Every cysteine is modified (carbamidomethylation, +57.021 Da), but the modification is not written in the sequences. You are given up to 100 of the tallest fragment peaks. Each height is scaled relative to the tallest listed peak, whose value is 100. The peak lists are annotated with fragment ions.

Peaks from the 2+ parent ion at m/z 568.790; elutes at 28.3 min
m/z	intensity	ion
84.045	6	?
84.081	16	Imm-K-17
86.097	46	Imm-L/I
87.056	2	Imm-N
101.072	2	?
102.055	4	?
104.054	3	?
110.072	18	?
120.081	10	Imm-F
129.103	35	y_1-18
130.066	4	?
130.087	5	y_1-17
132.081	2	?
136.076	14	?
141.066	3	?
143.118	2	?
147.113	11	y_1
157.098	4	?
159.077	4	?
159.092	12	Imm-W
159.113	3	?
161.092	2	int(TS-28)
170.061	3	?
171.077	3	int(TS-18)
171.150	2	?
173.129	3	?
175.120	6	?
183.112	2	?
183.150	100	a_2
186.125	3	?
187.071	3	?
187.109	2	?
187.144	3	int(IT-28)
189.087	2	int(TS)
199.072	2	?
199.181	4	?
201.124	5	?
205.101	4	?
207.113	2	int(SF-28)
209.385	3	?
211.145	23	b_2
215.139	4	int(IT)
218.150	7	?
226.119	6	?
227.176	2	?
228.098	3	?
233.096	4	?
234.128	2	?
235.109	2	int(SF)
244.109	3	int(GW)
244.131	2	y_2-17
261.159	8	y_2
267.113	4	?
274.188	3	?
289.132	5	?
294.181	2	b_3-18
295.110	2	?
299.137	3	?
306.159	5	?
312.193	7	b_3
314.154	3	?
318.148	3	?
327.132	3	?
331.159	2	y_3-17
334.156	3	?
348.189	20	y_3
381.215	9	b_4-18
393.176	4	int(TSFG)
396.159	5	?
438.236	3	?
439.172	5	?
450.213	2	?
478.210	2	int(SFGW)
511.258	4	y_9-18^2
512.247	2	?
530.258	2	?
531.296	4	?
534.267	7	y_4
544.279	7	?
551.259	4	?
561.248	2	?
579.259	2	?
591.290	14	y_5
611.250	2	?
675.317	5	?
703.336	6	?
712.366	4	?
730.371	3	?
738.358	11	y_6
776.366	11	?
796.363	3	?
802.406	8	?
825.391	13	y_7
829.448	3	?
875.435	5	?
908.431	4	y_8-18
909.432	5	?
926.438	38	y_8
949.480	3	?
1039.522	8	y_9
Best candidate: PITSFGWSNK [0.99]
Modifications: none | Molecular formula: C53H77N13O15 | Monoisotopic mass: 1135.5662 Da | Residues the ladder does not order: none

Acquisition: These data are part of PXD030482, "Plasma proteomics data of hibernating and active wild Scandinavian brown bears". Organism: Ursus arctos arctos. The sample: material: blood plasma (EDTA); extract: 50K MWCO filter permeate. Digestion protease: trypsin. Instrument: Q Exactive HF, HCD.